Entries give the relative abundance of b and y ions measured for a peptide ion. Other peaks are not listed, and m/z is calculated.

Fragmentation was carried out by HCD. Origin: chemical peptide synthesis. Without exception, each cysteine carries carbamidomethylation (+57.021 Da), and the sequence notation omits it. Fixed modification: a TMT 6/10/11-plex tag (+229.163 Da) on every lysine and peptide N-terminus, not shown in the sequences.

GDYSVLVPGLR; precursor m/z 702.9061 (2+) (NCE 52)
175.119[63] "y_1"
271.176[12] "y_5++"
287.192[13] "b_1"
288.203[5] "y_2"
345.224[3] "y_3"
402.219[98] "b_2"
442.277[29] "y_4"
541.346[5] "y_5"
565.282[45] "b_3"
652.314[100] "b_4"
654.430[2] "y_6"
751.382[22] "b_5"
840.530[1] "y_8"
864.466[5] "b_6"
1003.594[3] "y_9"

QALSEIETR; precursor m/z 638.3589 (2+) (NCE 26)
175.119[18] "y_1"
276.167[100] "y_2"
358.229[23] "b_1"
405.209[2] "y_3"
429.266[13] "b_2"
518.293[24] "y_4"
542.350[12] "b_3"
647.336[2] "y_5"
734.368[9] "y_6"
758.425[37] "b_5"
847.452[10] "y_7"
871.509[18] "b_6"
918.489[25] "y_8"
1000.551[83] "b_7"
1101.599[9] "b_8"

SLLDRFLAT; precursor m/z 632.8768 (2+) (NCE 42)
120.066[16] "y_1"
191.103[14] "y_2"
304.182[3] "y_5++"
317.202[49] "b_1"
407.753[100] "b_5++"
430.286[68] "b_2"
481.287[29] "b_6++"
537.829[27] "b_7++"
543.370[72] "b_3"
573.348[20] "b_8++"
607.356[56] "y_5"
658.397[74] "b_4"
722.383[6] "y_6"
814.498[1] "b_5"
835.467[8] "y_7"
948.551[10] "y_8"
961.567[5] "b_6"
1074.651[2] "b_7"

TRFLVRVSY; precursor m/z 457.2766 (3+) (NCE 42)
182.081[100] "y_1"
244.163[74] "b_2++"
269.113[38] "y_2"
317.697[34] "b_3++"
331.218[40] "b_1"
374.239[93] "b_4++"
423.774[53] "b_5++"
524.283[28] "y_4"
623.351[97] "y_5"
736.435[54] "y_6"
747.471[18] "b_4"
846.540[29] "b_5"
883.504[46] "y_7"

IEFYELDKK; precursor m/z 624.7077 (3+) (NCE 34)
343.254[19] "b_1"
367.270[100] "y_2++"
376.276[8] "y_1"
424.784[6] "y_3++"
472.297[15] "b_2"
481.326[25] "y_4++"
545.847[5] "y_5++"
619.365[15] "b_3"
627.379[11] "y_6++"
700.913[20] "y_7++"
733.534[4] "y_2"
748.924[5] "b_8++"
765.434[29] "y_8++"
782.429[5] "b_4"
848.561[3] "y_3"
911.471[8] "b_5"
961.645[2] "y_4"
1024.555[2] "b_6"
1139.582[15] "b_7"

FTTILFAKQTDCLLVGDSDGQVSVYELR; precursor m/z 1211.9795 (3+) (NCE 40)
175.119[59] "y_1"
288.203[51] "y_2"
377.239[39] "b_1"
478.286[37] "b_2"
579.334[56] "b_3"
580.309[24] "y_4"
679.377[10] "y_5"
690.936[18] "b_8++"
692.418[64] "b_4"
754.966[15] "b_9++"
766.409[17] "y_6"
805.502[63] "b_5"
863.003[50] "b_11++"
943.018[31] "b_12++"
952.570[19] "b_6"
999.560[34] "b_13++"
1023.608[22] "b_7"
1050.558[100] "y_9"
1056.102[21] "b_14++"
1252.617[51] "y_11"
1367.644[11] "y_12"
1424.665[23] "y_13"
1523.734[17] "y_14"

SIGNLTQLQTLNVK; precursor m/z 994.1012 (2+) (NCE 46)
317.202[100] "b_1"
376.276[49] "y_1"
430.286[32] "b_2"
475.344[21] "y_2"
487.308[37] "b_3"
589.387[18] "y_3"
601.351[98] "b_4"
702.471[9] "y_4"
714.435[36] "b_5"
803.519[7] "y_5"
815.482[24] "b_6"
931.577[2] "y_6"
943.541[25] "b_7"
1056.625[7] "b_8"
1184.684[3] "b_9"

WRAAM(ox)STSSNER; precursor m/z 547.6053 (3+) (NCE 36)
175.119[100] "y_1"
286.679[20] "b_2++"
304.162[5] "y_2"
322.198[7] "b_3++"
347.162[3] "y_6++"
357.716[9] "b_4++"
416.250[24] "b_1"
418.204[8] "y_3"
431.234[4] "b_5++"
505.237[25] "y_4"
525.274[10] "b_7++"
568.790[17] "b_8++"
592.269[69] "y_5"
612.306[18] "b_9++"
669.327[24] "b_10++"
693.316[69] "y_6"
714.425[4] "b_4"
733.848[25] "b_11++"
780.348[52] "y_7"

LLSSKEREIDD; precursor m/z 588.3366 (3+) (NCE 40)
134.045[29] "y_1"
249.072[37] "y_2"
343.254[100] "b_1"
362.156[10] "y_3"
456.338[55] "b_2"
494.334[84] "b_5++"
543.370[18] "b_3"
558.855[73] "b_6++"
647.299[39] "y_5"
654.336[37] "y_9++"
701.427[18] "b_8++"
710.878[65] "y_10++"

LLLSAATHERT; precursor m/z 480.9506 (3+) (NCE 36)
120.066[5] "y_1"
271.638[42] "y_4++"
276.167[10] "y_2"
322.162[20] "y_5++"
343.254[50] "b_1"
357.680[9] "y_6++"
393.199[3] "y_7++"
405.209[28] "y_3"
436.715[3] "y_8++"
456.338[100] "b_2"
542.268[64] "y_4"
569.422[55] "b_3"
643.316[45] "y_5"
656.454[50] "b_4"
714.353[36] "y_6"
727.492[29] "b_5"
785.390[16] "y_7"
798.529[21] "b_6"
872.422[20] "y_8"
899.576[3] "b_7"
985.506[2] "y_9"

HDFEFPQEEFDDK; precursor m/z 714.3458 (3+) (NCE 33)
315.166[4] "b_3++"
367.229[8] "b_1"
376.276[77] "y_1"
377.203[2] "y_4++"
379.687[27] "b_4++"
453.221[27] "b_5++"
482.256[28] "b_2"
491.303[51] "y_2"
501.748[8] "b_6++"
565.777[8] "b_7++"
606.330[57] "y_3"
618.801[23] "y_8++"
629.324[17] "b_3"
630.298[9] "b_8++"
692.335[6] "y_9++"
753.398[60] "y_4"
758.367[93] "b_4"
882.441[30] "y_5"
905.435[100] "b_5"
1011.483[26] "y_6"
1130.547[4] "b_7"
1139.542[4] "y_7"
1236.595[4] "y_8"

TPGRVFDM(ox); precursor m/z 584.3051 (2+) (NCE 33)
166.053[5] "y_1"
281.080[7] "y_2"
321.200[6] "b_4++"
331.218[25] "b_1"
370.734[2] "b_5++"
428.149[3] "y_3"
485.292[1] "b_3"
501.782[100] "b_7++"
837.392[11] "y_7"